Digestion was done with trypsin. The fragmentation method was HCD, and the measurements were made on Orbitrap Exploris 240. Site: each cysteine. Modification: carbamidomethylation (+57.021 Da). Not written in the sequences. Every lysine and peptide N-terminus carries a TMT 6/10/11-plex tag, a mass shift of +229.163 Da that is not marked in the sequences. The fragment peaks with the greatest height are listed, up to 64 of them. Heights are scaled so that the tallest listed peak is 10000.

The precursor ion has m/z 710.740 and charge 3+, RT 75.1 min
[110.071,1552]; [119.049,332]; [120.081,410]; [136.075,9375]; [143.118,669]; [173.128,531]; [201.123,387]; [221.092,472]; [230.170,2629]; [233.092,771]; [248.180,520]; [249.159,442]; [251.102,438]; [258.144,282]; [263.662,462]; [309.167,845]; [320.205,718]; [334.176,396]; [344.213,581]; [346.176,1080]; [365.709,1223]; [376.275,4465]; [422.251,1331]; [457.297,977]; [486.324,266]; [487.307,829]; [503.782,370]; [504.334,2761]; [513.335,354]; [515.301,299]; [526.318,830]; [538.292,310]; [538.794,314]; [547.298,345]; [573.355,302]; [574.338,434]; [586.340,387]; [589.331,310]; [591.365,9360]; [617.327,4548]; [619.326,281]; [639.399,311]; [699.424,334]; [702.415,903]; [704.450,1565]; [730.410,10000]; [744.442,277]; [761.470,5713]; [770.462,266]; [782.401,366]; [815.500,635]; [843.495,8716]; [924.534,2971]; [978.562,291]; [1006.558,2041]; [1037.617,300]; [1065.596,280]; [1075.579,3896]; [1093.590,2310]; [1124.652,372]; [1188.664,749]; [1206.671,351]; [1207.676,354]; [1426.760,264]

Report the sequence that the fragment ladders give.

The precursor appears at m/z 710.740 with charge 3+; its neutral mass is 2129.198 Da.

Series: y; read from: C-terminus; start: water plus a proton (19.018):
y1 376.275: +357.257 = K(+229.16)
y2 504.334: +128.059 = Q
y3 591.365: +87.031 = S
y4 704.450: +113.085 = L/I
y5 761.470: +57.020 = G
y6 924.534: +163.064 = Y
y7 1037.617: +113.083 = L/I
y8 1124.652: +87.035 = S
The gap from the last y ion to the whole peptide (MH+) is 1005.55, which corresponds to residues not identified by this step

Beginning at a proton (1.007), read the b ions from the N-terminus:
b1 344.213: +343.206 = N with the terminal +229.16
b2 457.297: +113.084 = L/I
b3 617.327: +160.030 = C(+57.02)
b4 730.410: +113.083 = L/I
b5 843.495: +113.085 = L/I
b6 1006.558: +163.063 = Y
b7 1093.590: +87.032 = S
b8 1206.671: +113.081 = L/I
b10 1426.760: +220.089 = tentatively G + Y, order unknown

Matched to NLCLLYSLYGISQK, 2129.196 Da calc. Caveat: nothing in these steps tells L from I.

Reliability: confident
Assigned peaks: 136.075 (Imm-Y), 173.128 (internal SL-28), 201.123 (internal SL), 221.092 (internal YG), 230.170 (tag ion), 233.092 (internal YS-18), 251.102 (internal YS), 258.144 (internal GIS), 334.176 (internal LYG), 344.213 (b1), 376.275 (y1), 457.297 (b2), 486.324 (y2-18), 487.307 (y2-17), 504.334 (y2), 573.355 (y3-18), 574.338 (y3-17), 589.331 (a3), 591.365 (y3), 617.327 (b3), 702.415 (a4), 704.450 (y4), 730.410 (b4), 744.442 (y5-17), 761.470 (y5), 815.500 (a5), 843.495 (b5), 924.534 (y6), 978.562 (a6), 1006.558 (b6), 1037.617 (y7), 1065.596 (a7), 1075.579 (b7-18), 1093.590 (b7), 1124.652 (y8), 1188.664 (b8-18), 1206.671 (b8), 1207.676 (b8+i), 1426.760 (b10)